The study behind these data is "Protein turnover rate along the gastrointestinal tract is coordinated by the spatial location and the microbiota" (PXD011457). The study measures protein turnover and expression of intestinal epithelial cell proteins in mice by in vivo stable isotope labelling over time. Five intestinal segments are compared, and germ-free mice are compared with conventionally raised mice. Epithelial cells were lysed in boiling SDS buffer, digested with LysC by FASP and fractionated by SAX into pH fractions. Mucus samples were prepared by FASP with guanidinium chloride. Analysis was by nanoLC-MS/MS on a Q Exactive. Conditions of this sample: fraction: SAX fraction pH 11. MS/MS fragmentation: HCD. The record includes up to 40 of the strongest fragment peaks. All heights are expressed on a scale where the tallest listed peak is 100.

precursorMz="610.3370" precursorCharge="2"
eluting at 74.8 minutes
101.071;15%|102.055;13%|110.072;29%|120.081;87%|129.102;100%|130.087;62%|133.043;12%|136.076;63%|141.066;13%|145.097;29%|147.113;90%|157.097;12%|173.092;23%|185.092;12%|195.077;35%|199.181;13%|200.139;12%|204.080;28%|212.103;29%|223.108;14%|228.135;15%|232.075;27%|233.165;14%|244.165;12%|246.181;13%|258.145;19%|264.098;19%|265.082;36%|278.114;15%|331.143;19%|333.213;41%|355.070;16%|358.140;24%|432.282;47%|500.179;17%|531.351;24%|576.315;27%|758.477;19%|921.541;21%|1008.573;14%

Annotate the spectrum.
129.102 (y1-H2O), 130.087 (y1-NH3), 136.076 (imm(Y)), 147.113 (y1), 157.097 (internal-PS-CO), 185.092 (internal-PS), 195.077 (b2-NH3), 200.139 (internal-NL-CO), 212.103 (b2), 228.135 (internal-NL), 246.181 (y2), 278.114 (internal-YN), 333.213 (y3), 432.282 (y4), 531.351 (y5), 758.477 (y7), 921.541 (y8), 1008.573 (y9)

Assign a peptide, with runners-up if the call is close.
NPSYNLVVSVK
Reliability: confident

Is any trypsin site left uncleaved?
None were missed.

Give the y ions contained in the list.
y1, y2, y3, y4, y5, y7, y8 and y9.

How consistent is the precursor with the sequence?
The expected m/z is 610.3377, making the error -1.1 ppm.